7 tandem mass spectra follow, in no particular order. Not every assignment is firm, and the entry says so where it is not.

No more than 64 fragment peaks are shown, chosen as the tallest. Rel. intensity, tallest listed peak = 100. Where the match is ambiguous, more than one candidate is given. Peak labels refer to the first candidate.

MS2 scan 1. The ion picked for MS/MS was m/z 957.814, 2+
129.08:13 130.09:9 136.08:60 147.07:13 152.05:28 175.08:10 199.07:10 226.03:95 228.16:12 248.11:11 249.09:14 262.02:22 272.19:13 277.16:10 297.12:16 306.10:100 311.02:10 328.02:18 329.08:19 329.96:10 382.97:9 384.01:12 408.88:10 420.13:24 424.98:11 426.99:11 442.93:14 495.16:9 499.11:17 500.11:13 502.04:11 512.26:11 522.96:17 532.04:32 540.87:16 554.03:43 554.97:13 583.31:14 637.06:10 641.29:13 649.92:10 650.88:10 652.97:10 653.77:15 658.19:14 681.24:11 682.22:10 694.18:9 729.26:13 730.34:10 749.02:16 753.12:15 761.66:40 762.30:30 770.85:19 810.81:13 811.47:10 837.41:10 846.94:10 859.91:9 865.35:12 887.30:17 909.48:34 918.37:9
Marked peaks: 147.07 (y1 +K), 262.02 (y2 +D), 228.16 (b2 +RA), 297.12 (b3-H3PO4), 499.11 (b5-H3PO4), 129.08 (a1 or y1-H2O)
Best match: RAS[+79.9663]SDLS[+79.9663]IAS[+79.9663]S[+79.9663]EEDK [0.50]; RASS[+79.9663]DLS[+79.9663]IAS[+79.9663]S[+79.9663]EEDK [0.40]

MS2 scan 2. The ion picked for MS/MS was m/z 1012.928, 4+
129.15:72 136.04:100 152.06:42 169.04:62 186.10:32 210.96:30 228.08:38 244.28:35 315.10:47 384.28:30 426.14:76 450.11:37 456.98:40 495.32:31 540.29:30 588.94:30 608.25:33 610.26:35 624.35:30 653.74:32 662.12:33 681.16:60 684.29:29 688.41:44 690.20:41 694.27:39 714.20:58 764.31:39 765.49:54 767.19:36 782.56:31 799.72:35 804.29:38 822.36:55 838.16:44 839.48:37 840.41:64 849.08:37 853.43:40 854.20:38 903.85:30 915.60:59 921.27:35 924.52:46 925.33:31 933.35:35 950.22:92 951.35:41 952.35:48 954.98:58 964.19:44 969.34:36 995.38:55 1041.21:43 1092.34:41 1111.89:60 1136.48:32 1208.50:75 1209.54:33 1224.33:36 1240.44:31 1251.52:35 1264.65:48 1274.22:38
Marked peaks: none made
Best match: no confident match

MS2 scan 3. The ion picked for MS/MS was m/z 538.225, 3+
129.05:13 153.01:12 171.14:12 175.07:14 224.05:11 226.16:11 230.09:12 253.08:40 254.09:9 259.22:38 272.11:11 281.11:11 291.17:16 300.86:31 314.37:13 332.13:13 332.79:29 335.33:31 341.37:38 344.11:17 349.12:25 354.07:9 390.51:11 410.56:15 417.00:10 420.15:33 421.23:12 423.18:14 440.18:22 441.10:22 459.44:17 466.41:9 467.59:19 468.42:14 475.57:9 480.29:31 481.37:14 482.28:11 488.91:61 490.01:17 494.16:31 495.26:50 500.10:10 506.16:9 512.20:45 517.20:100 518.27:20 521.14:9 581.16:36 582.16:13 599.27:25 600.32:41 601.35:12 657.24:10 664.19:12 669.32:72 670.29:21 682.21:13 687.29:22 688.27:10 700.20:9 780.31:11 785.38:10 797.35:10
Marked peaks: 175.07 (y1 +R), 349.12 (y3 +SS), 420.15 (y4 +A), 517.20 (y5 +P), 259.22 (y5++), 253.08 (b2 +HD), 354.07 (b3 +T), 512.20 (b5 +SA), 599.27 (b6 +S), 700.20 (b7 +T), 332.13 (y3-NH3), 600.32 (y6-H3PO4), 687.29 (y7-H3PO4), 494.16 (b5-H2O), 682.21 (b7-H2O), 581.16 (b6-H2O or y12-H3PO4++), 421.23 (y4 M+1), 518.27 (y5 M+1), 601.35 (y6-H3PO4 M+1), 688.27 (y7-H3PO4 M+1)
Best match: HDTSASTQST[+79.9663]PASSR [0.85]; HDTSASTQS[+79.9663]TPASSR [0.10]
Chemical formula: C59H98N21O30P
Calculated monoisotopic mass: 1611.6526 Da

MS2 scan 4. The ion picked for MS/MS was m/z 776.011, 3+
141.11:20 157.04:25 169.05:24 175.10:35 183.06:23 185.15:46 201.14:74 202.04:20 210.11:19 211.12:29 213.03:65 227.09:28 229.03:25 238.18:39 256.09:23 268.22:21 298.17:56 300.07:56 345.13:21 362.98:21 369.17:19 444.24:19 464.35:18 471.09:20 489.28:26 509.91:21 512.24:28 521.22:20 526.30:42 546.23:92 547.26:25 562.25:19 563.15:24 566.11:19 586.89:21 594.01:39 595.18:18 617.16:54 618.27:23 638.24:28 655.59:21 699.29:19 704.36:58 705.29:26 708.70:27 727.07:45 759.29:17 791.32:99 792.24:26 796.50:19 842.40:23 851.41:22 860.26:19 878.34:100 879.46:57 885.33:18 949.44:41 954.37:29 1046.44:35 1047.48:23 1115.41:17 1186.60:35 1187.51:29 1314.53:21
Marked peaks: 175.10 (y1 +R), 345.13 (y3 +VA), 489.28 (y5 +GS), 546.23 (y6 +G), 617.16 (y7 +A), 704.36 (y8 +S), 791.32 (y9 +S), 878.34 (y10 +S), 949.44 (y11 +A), 1046.44 (y12 +P), 851.41 (y19++), 229.03 (b2 +EV), 157.04 (y1-H2O), 860.26 (y10-H2O), 594.01 (y14-H3PO4++), 1314.53 (y16-H3PO4), 211.12 (b2-H2O), 298.17 (b3-H2O), 201.14 (a2), 759.29 (b16-H2O++ or y18-H3PO4++), 547.26 (y6 M+1), 618.27 (y7 M+1), 705.29 (y8 M+1), 792.24 (y9 M+1), 879.46 (y10 M+1), 1047.48 (y12 M+1)
Best match: EVSPDPSTTGAAS[+79.9663]PASSSAGGSVAR [0.55]; EVS[+79.9663]PDPSTTGAASPASSSAGGSVAR [0.35]

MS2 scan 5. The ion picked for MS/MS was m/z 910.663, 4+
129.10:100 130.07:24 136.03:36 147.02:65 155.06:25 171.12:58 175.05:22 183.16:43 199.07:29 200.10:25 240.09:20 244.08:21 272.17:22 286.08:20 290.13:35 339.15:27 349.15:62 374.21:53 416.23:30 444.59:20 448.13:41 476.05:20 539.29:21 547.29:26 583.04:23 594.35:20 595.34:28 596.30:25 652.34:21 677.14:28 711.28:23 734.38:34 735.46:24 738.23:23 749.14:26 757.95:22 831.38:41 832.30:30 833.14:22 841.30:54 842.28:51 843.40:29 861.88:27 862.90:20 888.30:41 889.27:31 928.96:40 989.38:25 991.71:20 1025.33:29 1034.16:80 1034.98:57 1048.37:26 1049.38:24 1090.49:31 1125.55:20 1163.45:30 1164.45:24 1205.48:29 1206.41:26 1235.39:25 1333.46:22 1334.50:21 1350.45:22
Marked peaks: none made
Best match: unidentified

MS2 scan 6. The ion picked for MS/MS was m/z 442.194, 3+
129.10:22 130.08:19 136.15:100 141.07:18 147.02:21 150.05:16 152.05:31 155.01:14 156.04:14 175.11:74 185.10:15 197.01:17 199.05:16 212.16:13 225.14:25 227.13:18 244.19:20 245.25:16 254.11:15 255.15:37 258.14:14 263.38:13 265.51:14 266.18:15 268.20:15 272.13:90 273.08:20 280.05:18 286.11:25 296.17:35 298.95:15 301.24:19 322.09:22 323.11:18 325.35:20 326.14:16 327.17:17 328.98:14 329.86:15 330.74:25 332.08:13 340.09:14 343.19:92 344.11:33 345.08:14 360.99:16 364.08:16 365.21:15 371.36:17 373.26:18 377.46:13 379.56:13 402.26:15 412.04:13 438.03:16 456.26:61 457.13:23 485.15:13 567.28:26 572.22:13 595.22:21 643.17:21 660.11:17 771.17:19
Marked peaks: 175.11 (y1 +R), 272.13 (y2 +P), 343.19 (y3 +A), 456.26 (y4 +L), 296.17 (b3 +ASH), 371.36 (b6++ +YS[+79.9663]D), 254.11 (y2-H2O), 255.15 (y2-NH3), 141.07 (b2-H2O), 322.09 (b6-H3PO4++), 136.15 (immonium Y), 457.13 (y4 M+1)
Best match: ASHYS[+79.9663]DQLAPR [0.70]; AS[+79.9663]HYSDQLAPR [0.25]

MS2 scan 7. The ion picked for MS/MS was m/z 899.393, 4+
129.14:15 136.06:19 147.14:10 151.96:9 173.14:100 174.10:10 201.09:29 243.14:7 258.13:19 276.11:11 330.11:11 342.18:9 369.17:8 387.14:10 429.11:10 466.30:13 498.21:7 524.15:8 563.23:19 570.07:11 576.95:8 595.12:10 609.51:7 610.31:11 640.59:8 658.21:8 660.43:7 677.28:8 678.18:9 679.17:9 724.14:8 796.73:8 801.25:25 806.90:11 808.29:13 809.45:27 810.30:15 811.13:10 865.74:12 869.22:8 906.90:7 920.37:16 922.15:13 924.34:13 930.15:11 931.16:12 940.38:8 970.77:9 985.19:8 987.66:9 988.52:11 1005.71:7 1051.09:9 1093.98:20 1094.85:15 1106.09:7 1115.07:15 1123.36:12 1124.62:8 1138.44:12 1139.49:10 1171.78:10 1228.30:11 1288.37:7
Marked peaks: 147.14 (y1 +K), 276.11 (y2 +E), 563.23 (y5 +SAE), 678.18 (y6 +D), 920.37 (y8 +LE), 809.45 (y14++), 865.74 (y15++ +L), 201.09 (b2 +SL), 330.11 (b3 +E), 924.34 (b8), 1138.44 (b10 +VD), 387.14 (y3-H2O), 1124.62 (b20-H3PO4++), 173.14 (a2), 930.15 (b24+++ or y16++), 1139.49 (b10 M+1)
Best match: SLEETLHNVDLSS[+79.9663]DDELPRDEEALEDSAEEK [0.60]; SLEETLHNVDLS[+79.9663]SDDELPRDEEALEDSAEEK [0.40]

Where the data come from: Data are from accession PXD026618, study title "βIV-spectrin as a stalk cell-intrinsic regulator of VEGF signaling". The biological source of the sample is Mus musculus. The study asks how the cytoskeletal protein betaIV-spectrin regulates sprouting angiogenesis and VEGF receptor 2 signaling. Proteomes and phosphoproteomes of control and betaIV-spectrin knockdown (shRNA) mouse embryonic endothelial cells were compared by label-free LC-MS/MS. Cell lysates in-gel digested with trypsin or in-solution digested with sequential TiO2/Fe-NTA phosphopeptide enrichment (n=3 per group); nanoLC-ESI-MS/MS positive mode on Orbitrap Fusion Lumos; Mascot/Scaffold search, Progenesis label-free quantification. Data acquired on Orbitrap Fusion Lumos. Expect fragment mass errors of up to 0.5 m/z.